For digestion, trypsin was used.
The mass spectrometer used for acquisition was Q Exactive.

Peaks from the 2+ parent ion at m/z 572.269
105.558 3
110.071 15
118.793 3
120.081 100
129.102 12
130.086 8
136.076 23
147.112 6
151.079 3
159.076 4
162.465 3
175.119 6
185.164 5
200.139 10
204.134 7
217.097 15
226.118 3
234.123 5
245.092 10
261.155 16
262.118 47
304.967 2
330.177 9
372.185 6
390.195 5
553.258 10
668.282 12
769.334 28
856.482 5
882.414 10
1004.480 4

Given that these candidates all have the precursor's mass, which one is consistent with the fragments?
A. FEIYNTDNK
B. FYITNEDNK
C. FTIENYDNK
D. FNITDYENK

FNITDYENK, choice D. Number of matched b and y ions: 4 for A, 2 for B, 2 for C and 8 for D.

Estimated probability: 99%
Peak labels:
* 120.081 = imm. F
* 129.102 = y1-H2O
* 130.086 = y1-NH3
* 136.076 = imm. Y
* 147.112 = y1
* 234.123 = a2
* 245.092 = b2-NH3
* 261.155 = y2
* 262.118 = b2
* 372.185 = y3-H2O
* 390.195 = y3
* 553.258 = y4
* 668.282 = y5
* 769.334 = y6
* 882.414 = y7